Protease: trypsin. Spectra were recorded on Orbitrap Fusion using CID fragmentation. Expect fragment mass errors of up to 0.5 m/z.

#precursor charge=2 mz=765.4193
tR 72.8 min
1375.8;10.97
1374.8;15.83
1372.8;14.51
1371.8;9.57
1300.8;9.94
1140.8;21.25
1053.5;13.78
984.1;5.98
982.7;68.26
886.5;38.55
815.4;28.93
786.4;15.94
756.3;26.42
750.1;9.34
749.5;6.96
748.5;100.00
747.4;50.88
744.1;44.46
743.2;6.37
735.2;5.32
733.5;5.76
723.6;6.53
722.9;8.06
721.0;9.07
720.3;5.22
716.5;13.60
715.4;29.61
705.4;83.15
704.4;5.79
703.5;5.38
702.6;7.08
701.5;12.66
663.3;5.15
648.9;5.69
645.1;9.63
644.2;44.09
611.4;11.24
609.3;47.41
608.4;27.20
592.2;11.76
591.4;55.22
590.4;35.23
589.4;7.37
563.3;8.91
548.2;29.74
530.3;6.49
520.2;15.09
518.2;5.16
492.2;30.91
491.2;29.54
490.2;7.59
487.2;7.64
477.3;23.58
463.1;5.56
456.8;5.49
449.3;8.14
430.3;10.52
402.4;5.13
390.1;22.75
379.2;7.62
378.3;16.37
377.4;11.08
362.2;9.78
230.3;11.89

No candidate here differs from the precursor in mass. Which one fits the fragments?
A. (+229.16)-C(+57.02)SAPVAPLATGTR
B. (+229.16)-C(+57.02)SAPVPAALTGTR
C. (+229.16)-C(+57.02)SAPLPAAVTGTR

A, i.e. (+229.16)-C(+57.02)SAPVAPLATGTR.

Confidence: near certain, 99%
Labelled peaks: a1 = 362.2; b1 = 390.1; a2 = 449.3; b2 = 477.3; y5-H2O = 487.2; y10++ = 492.2; y11-H2O++ = 518.2; a3 = 520.2; b3-H2O = 530.3; b3 = 548.2; y7 = 715.4; y7 13C = 716.5; prec-H2O++ = 756.3; y8 = 786.4; b6 = 815.4; y10 = 982.7; y11 = 1053.5; y12 = 1140.8